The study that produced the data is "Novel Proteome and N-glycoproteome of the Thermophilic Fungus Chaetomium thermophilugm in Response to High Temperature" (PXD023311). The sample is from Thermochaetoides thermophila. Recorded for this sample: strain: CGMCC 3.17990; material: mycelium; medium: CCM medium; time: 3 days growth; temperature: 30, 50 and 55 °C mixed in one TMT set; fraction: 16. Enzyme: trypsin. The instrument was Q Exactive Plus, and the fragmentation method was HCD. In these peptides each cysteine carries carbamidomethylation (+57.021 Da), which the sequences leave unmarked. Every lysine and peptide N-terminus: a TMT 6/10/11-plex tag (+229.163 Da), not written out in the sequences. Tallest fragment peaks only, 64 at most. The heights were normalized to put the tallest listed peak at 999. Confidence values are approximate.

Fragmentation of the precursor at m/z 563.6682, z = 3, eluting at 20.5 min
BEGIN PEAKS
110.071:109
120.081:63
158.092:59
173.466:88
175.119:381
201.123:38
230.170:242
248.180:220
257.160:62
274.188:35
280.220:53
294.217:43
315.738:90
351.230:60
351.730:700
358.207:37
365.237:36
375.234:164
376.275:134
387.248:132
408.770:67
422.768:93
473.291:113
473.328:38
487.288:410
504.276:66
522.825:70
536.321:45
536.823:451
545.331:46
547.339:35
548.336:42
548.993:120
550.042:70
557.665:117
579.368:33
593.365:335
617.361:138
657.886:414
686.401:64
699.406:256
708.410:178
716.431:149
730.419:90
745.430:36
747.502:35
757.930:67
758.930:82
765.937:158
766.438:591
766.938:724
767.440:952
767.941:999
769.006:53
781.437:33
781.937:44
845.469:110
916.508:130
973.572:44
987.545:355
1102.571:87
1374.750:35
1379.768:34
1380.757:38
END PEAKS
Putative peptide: KDAAEVLETVR
Match probability: 0.99
Elemental formula: C68[13C]8H131N17[15N]2O23; Share of listed intensity explained: 48%; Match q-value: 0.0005; Protein: NEDD8-activating enzyme E1 regulatory subunit (CTHT_0033830, G0S5W2); Position in protein: 364-374; Neutral mass: 1687.983 Da; Stretches of unproven order: none
What each peak is: 158.092 y1-NH3; 175.119 y1; 201.123 int TV; 230.170 cleaved tag; 257.160 y2-NH3; 274.188 y2; 294.217 b1++; 351.730 b2++; 358.207 y3-NH3; 375.234 y3; 387.248 b3++; 422.768 b4++; 487.288 b5++; 504.276 y4; 536.823 b6++; 557.665 parent-H2O+++; 593.365 b7++; 617.361 y5; 657.886 b8++; 699.406 y6-NH3; 708.410 b9++; 716.431 y6; 845.469 y7; 916.508 y8; 973.572 b5; 987.545 y9; 1102.571 y10